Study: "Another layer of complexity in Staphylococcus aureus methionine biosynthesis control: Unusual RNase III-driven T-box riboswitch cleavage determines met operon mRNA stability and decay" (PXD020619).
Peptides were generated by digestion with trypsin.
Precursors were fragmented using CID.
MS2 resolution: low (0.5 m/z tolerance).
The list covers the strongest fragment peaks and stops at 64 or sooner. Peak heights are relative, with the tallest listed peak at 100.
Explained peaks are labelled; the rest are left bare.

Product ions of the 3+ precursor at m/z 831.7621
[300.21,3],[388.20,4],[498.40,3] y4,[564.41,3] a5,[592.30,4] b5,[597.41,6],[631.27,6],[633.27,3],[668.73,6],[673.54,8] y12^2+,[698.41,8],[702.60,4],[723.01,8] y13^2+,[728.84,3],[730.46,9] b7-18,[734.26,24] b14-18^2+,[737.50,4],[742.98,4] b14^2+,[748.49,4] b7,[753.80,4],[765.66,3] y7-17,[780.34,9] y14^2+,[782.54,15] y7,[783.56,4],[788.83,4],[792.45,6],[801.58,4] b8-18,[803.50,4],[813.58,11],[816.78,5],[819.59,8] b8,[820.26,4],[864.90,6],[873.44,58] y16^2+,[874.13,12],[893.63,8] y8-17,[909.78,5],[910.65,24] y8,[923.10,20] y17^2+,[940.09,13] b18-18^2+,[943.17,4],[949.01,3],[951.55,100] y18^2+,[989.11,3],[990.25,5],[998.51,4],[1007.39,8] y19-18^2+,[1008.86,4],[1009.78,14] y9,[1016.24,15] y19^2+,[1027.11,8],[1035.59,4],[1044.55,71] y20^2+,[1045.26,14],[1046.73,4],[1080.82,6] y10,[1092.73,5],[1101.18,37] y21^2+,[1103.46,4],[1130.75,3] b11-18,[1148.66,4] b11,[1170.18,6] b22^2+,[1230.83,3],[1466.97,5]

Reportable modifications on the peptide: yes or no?
Yes: a heavy SILAC label on K12 and a heavy SILAC label on K23.

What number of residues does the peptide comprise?
23 residues in total.

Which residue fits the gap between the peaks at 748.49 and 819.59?
A residue mass of 71.04, that of alanine (A), matches the observed gap of 71.10.

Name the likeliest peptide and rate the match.
EYLGEGVADDVK(+8.01)EAVQNAVETLK(+8.01)
Certainty: 99%

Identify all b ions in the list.
b5, b7, b8, b11, b14 and b22.

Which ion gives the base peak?
m/z 951.55 is due to y18^2+, that is, the last 18 residues (GVADDVKEAVQNAVETLK), charge 2+.

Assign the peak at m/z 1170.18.
The peak at m/z 1170.18 is assigned to b22^2+, which represents the first 22 residues (EYLGEGVADDVKEAVQNAVETL), charge 2+.